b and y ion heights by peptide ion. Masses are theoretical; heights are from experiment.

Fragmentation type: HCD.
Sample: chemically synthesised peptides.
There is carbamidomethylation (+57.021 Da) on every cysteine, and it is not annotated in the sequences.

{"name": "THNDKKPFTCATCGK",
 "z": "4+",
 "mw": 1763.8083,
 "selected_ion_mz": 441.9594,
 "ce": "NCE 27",
 "mz_array": [147.113, 204.134, 239.114, 348.644, 357.186, 362.690, 364.165, 410.529, 434.208, 465.213, 467.891, 468.184, 484.751, 535.275, 536.250, 555.261, 615.290, 650.809, 696.280],
 "intensity_array": [8, 15, 26, 15, 10, 9, 49, 31, 20, 100, 8, 13, 9, 27, 82, 24, 22, 16, 27],
 "label": ["y1", "y2", "b2", "y6^2+", "b9^3+", "b6^2+", "y3", "b10^3+", "b11^3+", "y4", "b12^3+", "b4", "b8^2+", "b9^2+", "y5", "y14^3+", "b10^2+", "b11^2+", "y6"]}

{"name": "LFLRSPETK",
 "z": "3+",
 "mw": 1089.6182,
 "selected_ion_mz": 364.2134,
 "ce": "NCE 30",
 "mz_array": [147.113, 248.160, 261.160, 265.676, 359.198, 377.203, 415.740, 474.256, 489.274, 561.288, 717.389, 830.473],
 "intensity_array": [55, 91, 12, 1, 10, 1, 70, 8, 100, 7, 10, 4],
 "label": ["y1", "y2", "b2", "b4^2+", "y6^2+", "y3", "y7^2+", "y4", "y8^2+", "y5", "y6", "y7"]}

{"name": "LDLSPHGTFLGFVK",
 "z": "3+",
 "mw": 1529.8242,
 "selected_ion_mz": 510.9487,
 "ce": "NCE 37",
 "mz_array": [147.113, 229.118, 246.181, 342.202, 393.250, 429.234, 450.271, 503.279, 551.806, 563.355, 595.322, 651.864, 709.377, 710.424, 811.471, 821.415, 868.493, 968.484, 1005.552, 1102.604, 1138.589, 1189.636],
 "intensity_array": [55, 56, 33, 2, 10, 1, 23, 100, 35, 11, 12, 2, 7, 9, 12, 1, 76, 4, 26, 17, 1, 2],
 "label": ["y1", "b2", "y2", "b3", "y3", "b4", "y4", "y9^2+", "y10^2+", "y5", "y11^2+", "y12^2+", "y13^2+", "y6", "y7", "b8", "y8", "b9", "y9", "y10", "b11", "y11"]}

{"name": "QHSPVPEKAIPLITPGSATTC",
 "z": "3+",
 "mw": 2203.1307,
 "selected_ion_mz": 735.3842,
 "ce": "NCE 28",
 "mz_array": [179.048, 266.125, 280.096, 353.157, 381.144, 452.181, 452.238, 487.756, 544.298, 549.278, 592.825, 596.234, 649.367, 693.287, 705.909, 756.433, 775.373, 794.335, 828.437, 833.470, 876.986, 912.504, 963.028, 974.505, 1013.552, 1087.589, 1117.556, 1410.810, 1511.858],
 "intensity_array": [100, 22, 81, 17, 11, 1, 2, 7, 7, 14, 2, 1, 6, 35, 7, 13, 3, 15, 1, 2, 2, 2, 2, 2, 1, 13, 5, 4, 4],
 "label": ["y1", "b2", "y2", "b3", "y3", "y4", "b8^2+", "b9^2+", "b10^2+", "b5", "b11^2+", "y6", "b12^2+", "y7", "b13^2+", "b14^2+", "b7", "y8", "y16^2+", "b16^2+", "b17^2+", "b18^2+", "b19^2+", "b9", "b20^2+", "b10", "y11", "b13", "b14"]}

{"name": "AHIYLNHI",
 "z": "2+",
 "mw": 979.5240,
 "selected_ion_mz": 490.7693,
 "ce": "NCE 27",
 "mz_array": [132.102, 209.103, 269.161, 322.187, 383.204, 425.222, 455.251, 485.251, 496.288, 598.335, 659.351, 712.378, 772.435, 849.437],
 "intensity_array": [2, 100, 20, 31, 10, 14, 27, 6, 8, 4, 38, 18, 50, 3],
 "label": ["y1", "b2", "y2", "b3", "y3", "b7^2+", "y7^2+", "b4", "y4", "b5", "y5", "b6", "y6", "b7"]}

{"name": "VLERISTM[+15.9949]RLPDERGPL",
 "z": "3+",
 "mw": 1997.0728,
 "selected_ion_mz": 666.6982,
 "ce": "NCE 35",
 "mz_array": [132.102, 213.160, 229.155, 286.176, 392.203, 442.277, 448.745, 498.303, 526.796, 551.805, 571.320, 600.314, 608.348, 611.388, 686.347, 694.354, 698.420, 714.387, 750.896, 778.909, 783.400, 799.467, 885.470, 896.484],
 "intensity_array": [5, 17, 27, 8, 14, 12, 2, 11, 7, 11, 100, 3, 19, 3, 9, 6, 3, 37, 4, 4, 52, 5, 8, 18],
 "label": ["y1", "b2", "y2", "y3", "y7^2+", "y4", "y8^2+", "b4", "y9^2+", "b9^2+", "y5", "y10^2+", "b10^2+", "b5", "y6", "y12^2+", "b6", "b12^2+", "y13^2+", "b13^2+", "y7", "b7", "b15^2+", "y8"]}

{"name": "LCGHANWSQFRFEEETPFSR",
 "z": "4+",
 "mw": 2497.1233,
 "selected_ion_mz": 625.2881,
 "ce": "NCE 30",
 "mz_array": [175.119, 253.640, 262.151, 274.122, 304.164, 409.219, 463.701, 468.202, 506.272, 539.240, 607.320, 653.282, 679.315, 722.846, 723.336, 736.362, 742.344, 786.876, 795.687, 817.370, 830.392, 839.362, 865.405, 881.891, 923.431, 946.413, 980.453, 1015.971],
 "intensity_array": [5, 51, 5, 5, 12, 21, 3, 3, 100, 5, 13, 14, 5, 21, 17, 9, 15, 33, 37, 16, 29, 8, 5, 26, 7, 29, 6, 9],
 "label": ["y1", "y4^2+", "y2", "b2", "y5^2+", "y3", "b8^2+", "b4", "y4", "b5", "y5", "b6", "b11^2+", "y11^2+", "y17^3+", "y6", "y18^3+", "y12^2+", "y19^3+", "b13^2+", "y13^2+", "b7", "y7", "b14^2+", "y14^2+", "b15^2+", "y15^2+", "y16^2+"]}

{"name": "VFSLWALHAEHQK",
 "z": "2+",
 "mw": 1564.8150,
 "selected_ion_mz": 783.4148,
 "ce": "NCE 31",
 "mz_array": [147.113, 247.144, 275.171, 334.176, 375.188, 412.230, 431.730, 447.260, 467.249, 541.273, 560.288, 612.310, 616.830, 633.340, 646.333, 660.346, 704.377, 710.362, 733.881, 749.369, 817.461, 862.453, 933.490, 954.520, 1025.557, 1119.569, 1154.599, 1232.653, 1291.658, 1319.686, 1419.717, 1466.754],
 "intensity_array": [12, 78, 24, 93, 3, 50, 8, 8, 7, 26, 38, 56, 17, 11, 6, 37, 17, 9, 22, 92, 7, 63, 100, 10, 10, 85, 14, 13, 8, 33, 2, 3],
 "label": ["y1", "b2", "y2", "b3", "y6^2+", "y3", "y7^2+", "b4", "y8^2+", "y4", "y9^2+", "y5", "y10^2+", "b5", "b11^2+", "y11^2+", "b6", "b12^2+", "y12^2+", "y6", "b7", "y7", "y8", "b8", "b9", "y9", "b10", "y10", "b11", "y11", "b12", "y12"]}